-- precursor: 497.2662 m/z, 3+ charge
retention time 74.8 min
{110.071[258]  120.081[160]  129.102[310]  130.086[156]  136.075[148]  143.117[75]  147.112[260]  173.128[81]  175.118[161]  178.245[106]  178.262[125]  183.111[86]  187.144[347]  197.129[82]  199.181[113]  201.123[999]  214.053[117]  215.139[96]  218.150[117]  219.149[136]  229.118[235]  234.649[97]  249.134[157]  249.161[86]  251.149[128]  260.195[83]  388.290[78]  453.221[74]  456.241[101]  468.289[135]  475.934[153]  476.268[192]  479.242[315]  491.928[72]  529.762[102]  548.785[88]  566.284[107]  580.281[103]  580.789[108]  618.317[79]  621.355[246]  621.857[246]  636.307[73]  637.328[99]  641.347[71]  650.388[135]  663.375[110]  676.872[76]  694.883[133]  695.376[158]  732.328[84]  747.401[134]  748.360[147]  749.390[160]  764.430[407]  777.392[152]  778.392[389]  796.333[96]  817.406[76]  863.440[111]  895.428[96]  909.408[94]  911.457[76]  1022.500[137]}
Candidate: TM(ox)FREDLIHIAK (very high, 99%)
Modified residues: oxidation on M2
Elemental formula: C66H108N18O19S
Monoisotopic mass: 1488.7759 Da
Error: +0.6 ppm
Explained intensity: 40%
Bonds covered: 8 of 11
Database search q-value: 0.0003
Neutral mass: 1488.777 Da
Peak identities:
y1 +K: 147.112
y2 +A: 218.150
y4 +HI: 468.289
y4++: 234.649
y10++: 621.355
y11++ +M(ox): 694.883
b6: 796.333
b7 +L: 909.408
b8 +I: 1022.500
b9++ +H: 580.281
y1-H2O: 129.102
y1-NH3: 130.086
y2-NH3: 201.123
b6-CH4SO: 732.328
parent-CH4SO+++: 475.934
H immonium: 110.071
F immonium: 120.081
parent-CH4SO+++ isotope: 476.268
y10++ isotope: 621.857

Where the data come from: Recorded for this sample: organism: Saccharomyces cerevisiae. The peptides come from proteins digested with trypsin. The fragmentation method was HCD.